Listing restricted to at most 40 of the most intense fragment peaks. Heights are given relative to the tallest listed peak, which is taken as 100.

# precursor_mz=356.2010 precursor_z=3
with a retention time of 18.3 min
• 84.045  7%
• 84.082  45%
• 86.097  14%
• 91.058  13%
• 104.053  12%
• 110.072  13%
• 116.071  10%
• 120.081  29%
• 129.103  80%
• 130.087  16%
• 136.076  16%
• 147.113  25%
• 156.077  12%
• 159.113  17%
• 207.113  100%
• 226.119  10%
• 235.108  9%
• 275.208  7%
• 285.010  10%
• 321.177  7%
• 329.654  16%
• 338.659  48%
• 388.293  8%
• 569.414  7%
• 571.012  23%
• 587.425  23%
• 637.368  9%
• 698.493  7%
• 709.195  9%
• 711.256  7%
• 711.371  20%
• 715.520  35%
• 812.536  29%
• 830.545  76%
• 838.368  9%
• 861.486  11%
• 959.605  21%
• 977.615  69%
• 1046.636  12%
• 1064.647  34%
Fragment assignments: 147.113 y1+; 275.208 y2+; 637.368 y5+; 129.103 y1-H2O+; 130.087 y1-NH3+; 861.486 y7-NH3+; 84.045 imm. Q-NH3; 84.082 imm. K-NH3; 86.097 imm. L/I; 136.076 imm. Y
Ranked matches:
1) STQIYQAKK [90%]
Mods: none
Elemental formula: C47H79N13O15
Monoisotopic mass: 1065.5819 Da
Explained intensity: 25%
Cleavages seen: 3 of 8
Source protein: Proto-oncogene tyrosine-protein kinase ROS (ROS1, P08922)
Organism: Homo sapiens

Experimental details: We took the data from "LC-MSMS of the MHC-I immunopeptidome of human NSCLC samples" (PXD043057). In terms of species, the sample is from Homo sapiens. Sample details: material: lung tumor tissue; clinical group: non-small cell lung carcinoma; extract: MHC class I immunoprecipitation (W6/32), eluted peptides. No digest: the peptides were measured without adding a protease. Instrument | orbitrap.